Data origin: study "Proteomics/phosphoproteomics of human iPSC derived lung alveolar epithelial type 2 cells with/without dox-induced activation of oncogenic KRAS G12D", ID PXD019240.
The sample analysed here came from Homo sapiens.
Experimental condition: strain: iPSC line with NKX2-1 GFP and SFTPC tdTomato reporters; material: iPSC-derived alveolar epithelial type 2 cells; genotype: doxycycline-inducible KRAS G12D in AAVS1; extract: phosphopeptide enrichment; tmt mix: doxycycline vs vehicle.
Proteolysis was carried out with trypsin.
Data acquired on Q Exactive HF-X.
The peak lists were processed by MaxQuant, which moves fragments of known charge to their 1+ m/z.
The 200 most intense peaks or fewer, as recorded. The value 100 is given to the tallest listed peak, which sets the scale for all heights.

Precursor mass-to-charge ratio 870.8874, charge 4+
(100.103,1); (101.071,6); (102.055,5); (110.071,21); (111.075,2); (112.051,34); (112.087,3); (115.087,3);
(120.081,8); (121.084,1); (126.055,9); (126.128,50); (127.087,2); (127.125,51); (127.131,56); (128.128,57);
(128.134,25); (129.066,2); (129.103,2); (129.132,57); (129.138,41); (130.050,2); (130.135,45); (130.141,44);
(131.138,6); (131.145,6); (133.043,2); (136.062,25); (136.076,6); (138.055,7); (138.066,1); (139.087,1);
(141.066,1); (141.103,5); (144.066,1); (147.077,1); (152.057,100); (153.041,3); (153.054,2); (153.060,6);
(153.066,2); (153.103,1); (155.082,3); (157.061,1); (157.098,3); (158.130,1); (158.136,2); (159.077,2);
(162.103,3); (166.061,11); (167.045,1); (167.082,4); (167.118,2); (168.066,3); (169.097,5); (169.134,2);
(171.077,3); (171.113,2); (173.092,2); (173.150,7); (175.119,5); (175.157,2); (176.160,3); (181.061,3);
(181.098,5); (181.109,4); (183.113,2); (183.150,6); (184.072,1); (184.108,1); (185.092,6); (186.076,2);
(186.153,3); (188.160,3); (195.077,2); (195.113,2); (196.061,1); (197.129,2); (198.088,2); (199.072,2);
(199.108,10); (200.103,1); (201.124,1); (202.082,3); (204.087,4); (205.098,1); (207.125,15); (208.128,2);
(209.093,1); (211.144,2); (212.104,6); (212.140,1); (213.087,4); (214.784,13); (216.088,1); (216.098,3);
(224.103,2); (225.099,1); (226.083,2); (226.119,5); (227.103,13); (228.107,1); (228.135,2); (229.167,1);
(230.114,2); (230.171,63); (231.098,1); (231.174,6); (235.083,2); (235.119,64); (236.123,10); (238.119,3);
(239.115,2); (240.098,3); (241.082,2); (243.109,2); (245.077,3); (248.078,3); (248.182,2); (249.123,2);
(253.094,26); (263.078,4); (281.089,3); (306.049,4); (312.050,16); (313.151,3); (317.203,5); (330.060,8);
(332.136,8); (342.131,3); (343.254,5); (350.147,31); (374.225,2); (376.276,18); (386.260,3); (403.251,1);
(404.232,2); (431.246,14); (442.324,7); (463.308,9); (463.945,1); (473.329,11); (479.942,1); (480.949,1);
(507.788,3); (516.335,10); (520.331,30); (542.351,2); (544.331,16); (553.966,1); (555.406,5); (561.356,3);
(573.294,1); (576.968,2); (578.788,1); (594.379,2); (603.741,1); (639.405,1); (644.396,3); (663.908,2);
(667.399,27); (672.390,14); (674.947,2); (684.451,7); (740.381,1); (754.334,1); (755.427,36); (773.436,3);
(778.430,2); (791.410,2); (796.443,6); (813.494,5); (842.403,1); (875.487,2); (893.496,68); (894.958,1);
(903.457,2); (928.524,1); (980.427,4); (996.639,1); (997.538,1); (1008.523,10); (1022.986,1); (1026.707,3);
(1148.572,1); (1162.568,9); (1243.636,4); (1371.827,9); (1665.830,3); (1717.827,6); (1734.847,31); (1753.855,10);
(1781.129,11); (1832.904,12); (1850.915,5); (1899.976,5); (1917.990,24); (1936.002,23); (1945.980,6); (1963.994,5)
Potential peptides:
* [TMT6plex]-SGGLQT[Phospho]PEC[Carbamidomethyl]LS[Phospho]REGS[Phospho]PIPHDPEFGSK[TMT6plex] [0.50]
* another sequence or form [0.50]
Neutral mass: 3479.520 Da
Marked peaks:
mz,ion
893.496,y6
230.171,whole tag
128.128,reporter ion
129.132,reporter ion
127.131,reporter ion
127.125,reporter ion
126.128,reporter ion
130.135,reporter ion
130.141,reporter ion
129.138,reporter ion
755.427,b6-H3PO4
350.147,internal PHD
520.331,y3
667.399,y4
128.134,reporter ion
110.071,immonium H
376.276,y1
544.331,b4
431.246,b3
672.390,b5
516.335,a4
1008.523,y7
463.308,y2
120.081,immonium F
231.174,whole tag isotope
101.071,immonium Q
131.145,reporter ion
796.443,y5
131.138,reporter ion
102.055,immonium E
317.203,b1
342.131,internal DPE
644.396,a5
112.087,immonium R-NH3
374.225,b2
778.430,y5-H2O
228.135,internal GGL
111.075,immonium H isotope
133.043,immonium C(cam)
875.487,y6-H2O
403.251,a3
573.294,y8++
121.084,immonium F isotope